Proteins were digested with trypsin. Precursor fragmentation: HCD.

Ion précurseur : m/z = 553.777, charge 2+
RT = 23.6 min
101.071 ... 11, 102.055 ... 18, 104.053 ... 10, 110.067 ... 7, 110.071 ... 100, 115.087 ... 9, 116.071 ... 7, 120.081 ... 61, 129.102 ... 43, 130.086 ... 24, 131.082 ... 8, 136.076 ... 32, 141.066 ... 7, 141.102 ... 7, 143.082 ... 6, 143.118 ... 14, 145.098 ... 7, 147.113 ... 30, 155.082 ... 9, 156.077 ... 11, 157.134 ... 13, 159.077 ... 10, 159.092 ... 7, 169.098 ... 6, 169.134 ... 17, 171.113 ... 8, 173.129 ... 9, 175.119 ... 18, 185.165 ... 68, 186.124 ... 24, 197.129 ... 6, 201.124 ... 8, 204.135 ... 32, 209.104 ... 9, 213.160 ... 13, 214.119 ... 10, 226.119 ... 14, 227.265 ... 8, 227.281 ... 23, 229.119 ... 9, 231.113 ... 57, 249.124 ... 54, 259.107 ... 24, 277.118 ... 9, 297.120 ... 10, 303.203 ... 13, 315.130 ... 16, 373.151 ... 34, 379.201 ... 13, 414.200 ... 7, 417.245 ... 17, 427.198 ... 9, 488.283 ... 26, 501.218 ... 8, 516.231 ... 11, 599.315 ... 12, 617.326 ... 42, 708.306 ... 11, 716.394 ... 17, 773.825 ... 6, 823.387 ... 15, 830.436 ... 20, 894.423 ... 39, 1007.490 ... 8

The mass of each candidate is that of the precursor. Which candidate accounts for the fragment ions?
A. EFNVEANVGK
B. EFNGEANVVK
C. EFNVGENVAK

EFNVEANVGK (A). The number of matched b and y ions is 9 for A, 4 for B and 5 for C.

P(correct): 0.99
Assignments: a1 = 102.055, imm F = 120.081, y1-H2O = 129.102, y1-NH3 = 130.086, y1 = 147.113, y2-H2O = 186.124, y2 = 204.135, a2 = 249.124, b2-H2O = 259.107, b2 = 277.118, internal EAN-H2O = 297.120, y3 = 303.203, internal EAN = 315.130, b3-H2O = 373.151, internal NVEA = 414.200, y4 = 417.245, y5 = 488.283, y6-H2O = 599.315, y6 = 617.326, y7 = 716.394, y8 = 830.436